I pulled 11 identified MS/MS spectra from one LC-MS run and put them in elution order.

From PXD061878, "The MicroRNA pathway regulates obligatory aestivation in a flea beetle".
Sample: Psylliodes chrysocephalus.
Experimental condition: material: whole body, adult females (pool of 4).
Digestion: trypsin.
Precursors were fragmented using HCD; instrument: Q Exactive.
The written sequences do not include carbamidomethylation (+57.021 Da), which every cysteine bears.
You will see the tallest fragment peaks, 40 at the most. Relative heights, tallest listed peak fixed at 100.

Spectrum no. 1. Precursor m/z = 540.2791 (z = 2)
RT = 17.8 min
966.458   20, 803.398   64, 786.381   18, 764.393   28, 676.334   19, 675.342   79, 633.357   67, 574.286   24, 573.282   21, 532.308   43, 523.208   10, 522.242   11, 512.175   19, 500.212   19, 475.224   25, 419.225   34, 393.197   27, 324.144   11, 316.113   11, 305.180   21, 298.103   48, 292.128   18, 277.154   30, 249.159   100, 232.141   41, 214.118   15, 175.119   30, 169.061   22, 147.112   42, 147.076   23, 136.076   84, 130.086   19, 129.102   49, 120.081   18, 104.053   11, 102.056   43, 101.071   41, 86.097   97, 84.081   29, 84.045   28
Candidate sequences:
- IYQSIQDGR, 0.99
Elemental formula: C46H74N14O16; Precursor mass error: +2.7 ppm; Share of listed intensity explained: 50%; Cleavages seen: 6 of 8; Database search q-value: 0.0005; Source protein: Ras-related protein Rab-14 (PSYICH_LOCUS5984, A0A9P0G9K5); Protein's organism: Psylliodes chrysocephalus
Identified fragments:
| m/z | ion |
|---|---|
| 84.045 | imm Q-17 |
| 86.097 | imm L/I |
| 101.071 | imm Q |
| 136.076 | imm Y |
| 175.119 | y1 |
| 232.141 | y2 |
| 249.159 | a2 |
| 277.154 | b2 |
| 292.128 | int(YQ) |
| 393.197 | y7-18^2+ |
| 475.224 | y4 |
| 675.342 | y6 |
| 803.398 | y7 |
| 966.458 | y8 |
Likely interfering peptide: EGEMTLNSAK (2+), giving y1 147.112, y3 305.180, b3 316.113, y4 419.225, y5 532.308, y6 633.357, y7 764.393

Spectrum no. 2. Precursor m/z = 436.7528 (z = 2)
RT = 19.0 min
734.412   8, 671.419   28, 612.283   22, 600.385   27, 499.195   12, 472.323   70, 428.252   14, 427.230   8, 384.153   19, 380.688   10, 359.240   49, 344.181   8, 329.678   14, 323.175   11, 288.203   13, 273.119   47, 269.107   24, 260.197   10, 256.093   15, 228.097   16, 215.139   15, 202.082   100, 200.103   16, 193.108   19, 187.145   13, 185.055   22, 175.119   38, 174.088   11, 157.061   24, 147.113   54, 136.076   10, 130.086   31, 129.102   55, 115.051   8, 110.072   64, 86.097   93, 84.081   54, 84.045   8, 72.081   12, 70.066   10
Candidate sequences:
- SNAQIALR, 0.99
Elemental formula: C36H65N13O12; Precursor mass error: +4.0 ppm; Share of listed intensity explained: 52%; Cleavages seen: 6 of 7; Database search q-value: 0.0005; Source protein: NADP-dependent oxidoreductase domain-containing protein (PSYICH_LOCUS2771, A0A9P0CIH6); Protein's organism: Psylliodes chrysocephalus
Identified fragments:
| m/z | ion |
|---|---|
| 84.045 | imm Q-17 |
| 86.097 | imm L/I |
| 174.088 | a2 |
| 175.119 | y1 |
| 185.055 | b2-17 |
| 200.103 | int(AQ) |
| 202.082 | b2 |
| 256.093 | b3-17 |
| 273.119 | b3 |
| 288.203 | y2 |
| 359.240 | y3 |
| 384.153 | b4-17 |
| 427.230 | int(NAQI) |
| 472.323 | y4 |
| 600.385 | y5 |
| 671.419 | y6 |

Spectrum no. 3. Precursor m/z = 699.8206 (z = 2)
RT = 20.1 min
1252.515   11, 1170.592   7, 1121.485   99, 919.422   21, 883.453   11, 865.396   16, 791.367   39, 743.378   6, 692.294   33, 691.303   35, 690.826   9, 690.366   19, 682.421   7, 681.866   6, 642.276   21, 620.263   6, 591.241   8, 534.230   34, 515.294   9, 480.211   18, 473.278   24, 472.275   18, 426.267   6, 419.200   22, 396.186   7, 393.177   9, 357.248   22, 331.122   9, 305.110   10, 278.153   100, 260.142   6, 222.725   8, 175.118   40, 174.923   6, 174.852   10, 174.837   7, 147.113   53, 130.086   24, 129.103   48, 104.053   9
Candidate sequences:
- RFDDSAVQSDMK, 0.99
Elemental formula: C57H91N17O22S; Precursor mass error: +1.5 ppm; Share of listed intensity explained: 71%; Cleavages seen: 8 of 11; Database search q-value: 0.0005; Source protein: Heat shock 70 kDa protein cognate 4 (PSYICH_LOCUS11085, A0A9P0D3D0); Protein's organism: Psylliodes chrysocephalus
Identified fragments:
| m/z | ion |
|---|---|
| 104.053 | imm M |
| 129.103 | y1-18 |
| 130.086 | y1-17 |
| 147.113 | y1 |
| 260.142 | y2-18 |
| 278.153 | y2 |
| 331.122 | int(QSD) |
| 393.177 | y3 |
| 396.186 | b7^2+ |
| 419.200 | b3 |
| 480.211 | y4 |
| 534.230 | b4 |
| 591.241 | y5-17 |
| 690.826 | precursor-18^2+ |
| 691.303 | precursor-17^2+ |
| 692.294 | b6 |
| 791.367 | b7 |
| 865.396 | y8 |
| 919.422 | b8 |
| 1121.485 | b10 |
| 1252.515 | b11 |

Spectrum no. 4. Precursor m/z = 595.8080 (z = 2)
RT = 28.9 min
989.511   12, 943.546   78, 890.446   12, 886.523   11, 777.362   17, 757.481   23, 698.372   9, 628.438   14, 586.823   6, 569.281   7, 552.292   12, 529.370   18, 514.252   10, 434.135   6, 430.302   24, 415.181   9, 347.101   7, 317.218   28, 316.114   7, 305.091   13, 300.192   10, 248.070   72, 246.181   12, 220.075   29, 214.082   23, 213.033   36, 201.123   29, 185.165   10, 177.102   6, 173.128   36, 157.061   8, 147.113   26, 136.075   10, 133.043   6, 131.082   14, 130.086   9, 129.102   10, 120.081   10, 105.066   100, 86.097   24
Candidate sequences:
- SCGEEVVIAVK, 0.99
Elemental formula: C50H87N13O18S; Precursor mass error: +0.1 ppm; Share of listed intensity explained: 56%; Cleavages seen: 10 of 10; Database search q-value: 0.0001; Source protein: Eukaryotic translation initiation factor 5A (PSYICH_LOCUS9746, A0A9P0GHB2); Protein's organism: Psylliodes chrysocephalus
Identified fragments:
| m/z | ion |
|---|---|
| 86.097 | imm L/I |
| 129.102 | y1-18 |
| 130.086 | y1-17 |
| 133.043 | imm C(cam) |
| 147.113 | y1 |
| 220.075 | a2 |
| 246.181 | y2 |
| 248.070 | b2 |
| 300.192 | y3-17 |
| 305.091 | b3 |
| 316.114 | int(GEE) |
| 317.218 | y3 |
| 347.101 | int(CGE) |
| 415.181 | int(GEEV) |
| 430.302 | y4 |
| 434.135 | b4 |
| 529.370 | y5 |
| 552.292 | y10^2+ |
| 628.438 | y6 |
| 757.481 | y7 |
| 886.523 | y8 |
| 943.546 | y9 |

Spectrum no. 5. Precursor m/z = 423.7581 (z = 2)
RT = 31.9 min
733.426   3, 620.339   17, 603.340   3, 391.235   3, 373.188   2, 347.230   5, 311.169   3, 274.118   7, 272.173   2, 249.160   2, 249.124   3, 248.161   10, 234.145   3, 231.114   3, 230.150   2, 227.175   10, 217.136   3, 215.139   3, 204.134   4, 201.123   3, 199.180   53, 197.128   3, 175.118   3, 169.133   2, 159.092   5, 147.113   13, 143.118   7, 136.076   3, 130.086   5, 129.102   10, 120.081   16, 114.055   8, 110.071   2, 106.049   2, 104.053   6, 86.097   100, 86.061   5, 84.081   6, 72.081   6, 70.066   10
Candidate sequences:
- IISWVTK, 0.98
Elemental formula: C41H67N9O10; Precursor mass error: +0.7 ppm; Share of listed intensity explained: 72%; Cleavages seen: 5 of 6; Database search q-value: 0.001; Source protein: Ig-like domain-containing protein (PSYICH_LOCUS13317, A0A9P0D3B4); Protein's organism: Psylliodes chrysocephalus
Identified fragments:
| m/z | ion |
|---|---|
| 72.081 | imm V |
| 84.081 | imm K-17 |
| 86.097 | imm L/I |
| 129.102 | y1-18 |
| 130.086 | y1-17 |
| 147.113 | y1 |
| 159.092 | imm W |
| 199.180 | a2 |
| 201.123 | int(IS) |
| 227.175 | b2 |
| 230.150 | y2-18 |
| 248.161 | y2 |
| 274.118 | int(SW) |
| 347.230 | y3 |
| 373.188 | int(SWV) |
| 620.339 | y5 |
| 733.426 | y6 |

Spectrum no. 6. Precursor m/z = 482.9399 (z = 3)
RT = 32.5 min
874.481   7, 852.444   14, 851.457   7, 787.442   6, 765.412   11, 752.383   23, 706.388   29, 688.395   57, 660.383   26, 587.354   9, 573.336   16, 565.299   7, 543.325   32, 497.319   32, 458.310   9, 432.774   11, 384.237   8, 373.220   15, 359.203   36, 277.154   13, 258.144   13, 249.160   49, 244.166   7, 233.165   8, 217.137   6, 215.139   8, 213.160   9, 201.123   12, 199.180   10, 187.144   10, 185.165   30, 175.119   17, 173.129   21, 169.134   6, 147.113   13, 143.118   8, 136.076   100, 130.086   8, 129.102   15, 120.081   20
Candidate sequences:
- RVQLYVDTLPSR, 0.99
Elemental formula: C64H107N19O19; Precursor mass error: -0.8 ppm; Share of listed intensity explained: 46%; Cleavages seen: 6 of 11; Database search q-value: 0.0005; Source protein: Basement membrane-specific heparan sulfate proteoglycan core protein (PSYICH_LOCUS13547, A0A9P0D2X8); Protein's organism: Psylliodes chrysocephalus
Identified fragments:
| m/z | ion |
|---|---|
| 120.081 | b2-17^2+ |
| 136.076 | imm Y |
| 175.119 | y1 |
| 187.144 | int(TL-28) |
| 215.139 | int(TL) |
| 249.160 | b4^2+ |
| 277.154 | int(LY) |
| 359.203 | y3 |
| 384.237 | b3 |
| 497.319 | b4 |
| 573.336 | y5 |
| 660.383 | b5 |
| 874.481 | b7 |

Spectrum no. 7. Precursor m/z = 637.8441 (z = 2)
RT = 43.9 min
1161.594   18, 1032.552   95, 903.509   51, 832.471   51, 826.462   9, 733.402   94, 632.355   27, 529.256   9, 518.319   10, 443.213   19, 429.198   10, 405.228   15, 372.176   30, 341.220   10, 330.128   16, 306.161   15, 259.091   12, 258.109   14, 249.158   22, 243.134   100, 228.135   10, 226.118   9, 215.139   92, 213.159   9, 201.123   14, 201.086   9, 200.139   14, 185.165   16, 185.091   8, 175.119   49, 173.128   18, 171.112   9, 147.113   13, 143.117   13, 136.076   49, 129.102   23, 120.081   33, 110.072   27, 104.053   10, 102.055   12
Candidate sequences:
- IEEAVTNLVMR, 0.99
Elemental formula: C54H95N15O18S; Precursor mass error: +2.8 ppm; Share of listed intensity explained: 78%; Cleavages seen: 9 of 10; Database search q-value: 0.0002; Source protein: Acetyl-CoA carboxylase (PSYICH_LOCUS350, A0A9P0CJ11); Protein's organism: Psylliodes chrysocephalus
Identified fragments:
| m/z | ion |
|---|---|
| 102.055 | imm E |
| 104.053 | imm M |
| 143.117 | int(AV-28) |
| 171.112 | int(AV) |
| 173.128 | int(VT-28) |
| 175.119 | y1 |
| 185.165 | int(LV-28) |
| 200.139 | int(NL-28) |
| 201.086 | int(EA) |
| 201.123 | int(VT) |
| 213.159 | int(LV) |
| 215.139 | a2 |
| 228.135 | int(NL) |
| 243.134 | b2 |
| 259.091 | int(EE) |
| 306.161 | y2 |
| 330.128 | int(EEA) |
| 372.176 | b3 |
| 405.228 | y3 |
| 429.198 | int(EEAV) |
| 443.213 | b4 |
| 632.355 | y5 |
| 733.402 | y6 |
| 832.471 | y7 |
| 903.509 | y8 |
| 1032.552 | y9 |
| 1161.594 | y10 |

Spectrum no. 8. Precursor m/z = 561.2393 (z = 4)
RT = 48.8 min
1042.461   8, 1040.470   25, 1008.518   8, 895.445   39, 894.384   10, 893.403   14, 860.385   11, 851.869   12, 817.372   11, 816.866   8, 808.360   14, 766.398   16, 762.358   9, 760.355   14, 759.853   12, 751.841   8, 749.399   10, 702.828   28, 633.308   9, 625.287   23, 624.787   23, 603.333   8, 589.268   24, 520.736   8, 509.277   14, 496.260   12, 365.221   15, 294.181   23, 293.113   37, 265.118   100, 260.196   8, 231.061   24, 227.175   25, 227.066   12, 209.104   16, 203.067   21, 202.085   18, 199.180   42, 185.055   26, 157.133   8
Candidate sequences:
- YEDDSNNGVAHFMEHMAFK, 0.99
Elemental formula: C97H136N26O32S2; Precursor mass error: +1.1 ppm; Share of listed intensity explained: 69%; Cleavages seen: 14 of 18; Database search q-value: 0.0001; Source protein: Mitochondrial-processing peptidase subunit beta (PSYICH_LOCUS8300, A0A9P0CSJ0); Protein's organism: Psylliodes chrysocephalus
Identified fragments:
| m/z | ion |
|---|---|
| 185.055 | int(DS-18) |
| 203.067 | int(DS) |
| 209.104 | int(AH) |
| 231.061 | int(DD) |
| 265.118 | a2 |
| 293.113 | b2 |
| 294.181 | y2 |
| 365.221 | y3 |
| 496.260 | y4 |
| 520.736 | y8^2+ |
| 589.268 | y9^2+ |
| 624.787 | y10^2+ |
| 625.287 | y10^2+ 13C |
| 633.308 | y5 |
| 702.828 | y12^2+ |
| 759.853 | y13^2+ |
| 760.355 | y13^2+ 13C |
| 762.358 | y6 |
| 808.360 | y14-17^2+ |
| 816.866 | y14^2+ |
| 817.372 | y14^2+ 13C |
| 851.869 | y15-17^2+ |
| 860.385 | y15^2+ |
| 893.403 | y7 |
| 1040.470 | y8 |

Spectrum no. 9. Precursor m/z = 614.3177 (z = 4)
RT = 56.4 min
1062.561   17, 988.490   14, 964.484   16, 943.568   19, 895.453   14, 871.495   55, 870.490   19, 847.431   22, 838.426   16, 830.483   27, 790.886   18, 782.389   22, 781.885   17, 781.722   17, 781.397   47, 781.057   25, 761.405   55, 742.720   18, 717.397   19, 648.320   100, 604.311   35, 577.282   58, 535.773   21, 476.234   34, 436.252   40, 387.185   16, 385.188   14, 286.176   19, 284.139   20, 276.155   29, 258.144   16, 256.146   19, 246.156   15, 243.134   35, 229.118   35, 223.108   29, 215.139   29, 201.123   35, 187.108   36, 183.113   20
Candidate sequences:
- LDVSLHDNSKPWTSLLATAEEK, 0.90
Elemental formula: C108H172N28O37; Precursor mass error: -0.9 ppm; Share of listed intensity explained: 63%; Cleavages seen: 10 of 21; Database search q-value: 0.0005; Source protein: Receptor expression-enhancing protein (PSYICH_LOCUS10607, A0A9P0CWZ5); Protein's organism: Psylliodes chrysocephalus
Identified fragments:
| m/z | ion |
|---|---|
| 187.108 | int(VS) |
| 201.123 | a2 |
| 229.118 | b2 |
| 256.146 | int(PW-28) |
| 258.144 | y2-18 |
| 276.155 | y2 |
| 284.139 | int(PW) |
| 286.176 | int(LAT) |
| 385.188 | int(PWT) |
| 387.185 | y3-18 |
| 476.234 | y4 |
| 577.282 | y5 |
| 648.320 | y6 |
| 742.720 | y20^3+ |
| 761.405 | y7 |
| 781.057 | y21^3+ |
| 781.397 | y21^3+ 13C |
| 781.885 | b14-18^2+ |
| 782.389 | b14-18^2+ 13C |
| 790.886 | b14^2+ |
| 838.426 | b15-18^2+ |
| 847.431 | b15^2+ |
| 895.453 | y16^2+ |
| 1062.561 | y10 |

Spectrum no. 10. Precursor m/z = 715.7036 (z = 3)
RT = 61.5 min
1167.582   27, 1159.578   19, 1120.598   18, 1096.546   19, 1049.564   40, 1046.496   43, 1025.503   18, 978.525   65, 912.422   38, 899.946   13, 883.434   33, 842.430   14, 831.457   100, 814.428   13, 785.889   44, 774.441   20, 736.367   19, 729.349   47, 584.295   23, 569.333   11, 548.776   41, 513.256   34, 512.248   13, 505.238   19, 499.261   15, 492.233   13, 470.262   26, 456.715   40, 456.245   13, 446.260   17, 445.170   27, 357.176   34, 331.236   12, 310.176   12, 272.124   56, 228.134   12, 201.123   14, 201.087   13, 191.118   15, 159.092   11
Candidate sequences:
- KHEALMSDLAAFGNTIDALK, 0.90
Elemental formula: C94H153N25O30S; Precursor mass error: -2.2 ppm; Share of listed intensity explained: 51%; Cleavages seen: 8 of 19; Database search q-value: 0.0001; Source protein: Spectrin alpha chain (PSYICH_LOCUS6512, A0A9P0G8J2); Protein's organism: Psylliodes chrysocephalus
Identified fragments:
| m/z | ion |
|---|---|
| 201.087 | int(EA) |
| 331.236 | y3 |
| 446.260 | y4 |
| 456.715 | b8^2+ |
| 513.256 | b9^2+ |
| 548.776 | b10^2+ |
| 584.295 | b11^2+ |
| 774.441 | y7 |
| 814.428 | y8-17 |
| 831.457 | y8 |
| 912.422 | b8 |
| 978.525 | y9 |
| 1025.503 | b9 |
| 1049.564 | y10 |
| 1096.546 | b10 |
| 1120.598 | y11 |
| 1167.582 | b11 |
Likely interfering peptide: DGVIYFSMGSNLK (2+), giving b3 272.124, y7 736.367, y8 883.434, y9 1046.496, y10 1159.578

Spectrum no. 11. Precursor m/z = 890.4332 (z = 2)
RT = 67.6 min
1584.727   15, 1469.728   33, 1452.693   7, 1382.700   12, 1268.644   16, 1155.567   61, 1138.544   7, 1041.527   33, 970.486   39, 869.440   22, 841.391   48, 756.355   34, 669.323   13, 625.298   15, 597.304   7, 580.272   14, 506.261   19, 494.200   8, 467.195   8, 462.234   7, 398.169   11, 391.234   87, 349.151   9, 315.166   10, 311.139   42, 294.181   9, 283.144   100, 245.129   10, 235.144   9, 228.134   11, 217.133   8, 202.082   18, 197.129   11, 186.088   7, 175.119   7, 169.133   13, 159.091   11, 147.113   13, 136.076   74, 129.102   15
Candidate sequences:
- YFSNLNATLSYDPFK, 0.99
Elemental formula: C84H118N18O25; Precursor mass error: +0.2 ppm; Share of listed intensity explained: 85%; Cleavages seen: 13 of 14; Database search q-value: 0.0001; Source protein: Trifunctional enzyme subunit alpha, mitochondrial (PSYICH_LOCUS4018, A0A9P0CMP8); Protein's organism: Psylliodes chrysocephalus
Identified fragments:
| m/z | ion |
|---|---|
| 129.102 | y1-18 |
| 136.076 | imm Y |
| 147.113 | y1 |
| 186.088 | int(NA) |
| 202.082 | int(SN) |
| 217.133 | int(PF-28) |
| 228.134 | int(NL) |
| 245.129 | int(PF) |
| 283.144 | a2 |
| 294.181 | y2 |
| 311.139 | b2 |
| 315.166 | int(SNL) |
| 349.151 | int(FSN) |
| 391.234 | y3 |
| 398.169 | b3 |
| 462.234 | int(FSNL) |
| 494.200 | b4-18 |
| 506.261 | y4 |
| 597.304 | a5 |
| 625.298 | b5 |
| 669.323 | y5 |
| 756.355 | y6 |
| 869.440 | y7 |
| 970.486 | y8 |
| 1041.527 | y9 |
| 1138.544 | y10-17 |
| 1155.567 | y10 |
| 1268.644 | y11 |
| 1382.700 | y12 |
| 1452.693 | y13-17 |
| 1469.728 | y13 |